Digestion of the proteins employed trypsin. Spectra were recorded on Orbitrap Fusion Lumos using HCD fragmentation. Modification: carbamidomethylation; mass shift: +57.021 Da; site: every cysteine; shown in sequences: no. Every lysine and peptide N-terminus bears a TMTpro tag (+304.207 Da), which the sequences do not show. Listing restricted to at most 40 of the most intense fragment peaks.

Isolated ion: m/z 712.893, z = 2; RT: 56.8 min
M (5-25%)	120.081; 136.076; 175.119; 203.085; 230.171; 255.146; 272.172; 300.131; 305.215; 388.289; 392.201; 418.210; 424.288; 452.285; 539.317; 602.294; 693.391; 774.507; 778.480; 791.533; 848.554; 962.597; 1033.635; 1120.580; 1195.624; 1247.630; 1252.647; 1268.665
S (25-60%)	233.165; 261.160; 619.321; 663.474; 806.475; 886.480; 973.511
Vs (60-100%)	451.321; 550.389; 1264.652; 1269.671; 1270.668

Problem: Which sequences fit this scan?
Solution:
1. FSPGIPSYPR (0.90)

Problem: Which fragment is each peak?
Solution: 120.08 [immonium F], 136.08 [immonium Y], 175.12 [y1], 255.15 [y2-NH3], 272.17 [y2], 305.22 [intact tag], 418.21 [y3-NH3], 424.29 [a1], 452.29 [b1], 539.32 [b2], 602.29 [y5-NH3], 619.32 [y5], 693.39 [b4], 778.48 [a5], 806.48 [b5], 886.48 [y8], 973.51 [y9]